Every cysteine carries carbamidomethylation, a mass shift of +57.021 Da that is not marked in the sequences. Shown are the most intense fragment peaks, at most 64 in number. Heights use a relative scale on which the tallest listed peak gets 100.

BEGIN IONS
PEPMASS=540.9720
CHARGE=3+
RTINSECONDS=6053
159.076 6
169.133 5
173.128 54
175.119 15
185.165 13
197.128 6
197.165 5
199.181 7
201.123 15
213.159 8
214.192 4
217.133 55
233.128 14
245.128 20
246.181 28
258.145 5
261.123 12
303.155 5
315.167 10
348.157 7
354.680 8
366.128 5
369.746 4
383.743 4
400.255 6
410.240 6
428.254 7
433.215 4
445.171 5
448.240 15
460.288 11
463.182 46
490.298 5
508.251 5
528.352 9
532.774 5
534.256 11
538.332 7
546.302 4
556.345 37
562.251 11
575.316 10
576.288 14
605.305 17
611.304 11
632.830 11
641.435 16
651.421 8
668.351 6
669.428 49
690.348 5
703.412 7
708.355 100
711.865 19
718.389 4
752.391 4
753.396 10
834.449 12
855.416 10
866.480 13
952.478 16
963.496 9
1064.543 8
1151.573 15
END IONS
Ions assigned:
246.181,y(2) +VK
448.240,y(4) +SD
611.304,y(5) +Y
708.355,y(6) +P
354.680,y(6)^2
855.416,y(7) +F
952.478,y(8) +P
556.345,b(6)
669.428,b(7) +I
383.743,b(8)^2 +P
690.348,y(6)-H2O
538.332,b(6)-H2O
651.421,b(7)-H2O
214.192,a(2)
528.352,a(6)
641.435,a(7)
258.145,int(IGS)
315.167,int(GSIG)
348.157,int(PYS)
366.128,int(YSD)
463.182,int(PYSD)
562.251,int(PYSDV)
ID: KIGSIGIPFPYSDVK
Estimated probability: 99%
Runners-up: none found
Molecular formula: C77H121N17O21; Calculated monoisotopic mass: 1619.8923 Da; Mass error: +1.2 ppm; Matched intensity: 47%; Bonds covered: 7 of 14; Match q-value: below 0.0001; From protein: AMP-binding enzyme (SPO3003, Q5LP47); Taxon: Ruegeria pomeroyi; Neutral mass: 1619.894 Da
Looks chimeric with: SLSALSTEMKDLATR [z=3] - y(1) 175.119, b(2) 201.123, y(4) 460.288, y(5) 575.316, y(6) 703.412, y(7) 834.449, y(8) 963.496, y(9) 1064.543, y(10) 1151.573

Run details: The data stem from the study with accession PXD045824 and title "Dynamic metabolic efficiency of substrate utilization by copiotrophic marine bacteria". Species listed for the study: Alteromonas macleodii and Ruegeria pomeroyi DSS-3. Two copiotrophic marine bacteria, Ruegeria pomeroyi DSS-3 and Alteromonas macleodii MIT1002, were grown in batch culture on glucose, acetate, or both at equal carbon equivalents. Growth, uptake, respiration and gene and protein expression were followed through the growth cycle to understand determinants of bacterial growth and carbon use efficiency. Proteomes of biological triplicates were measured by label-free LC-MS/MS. The sample was digested using trypsin. Recorded on Orbitrap Fusion.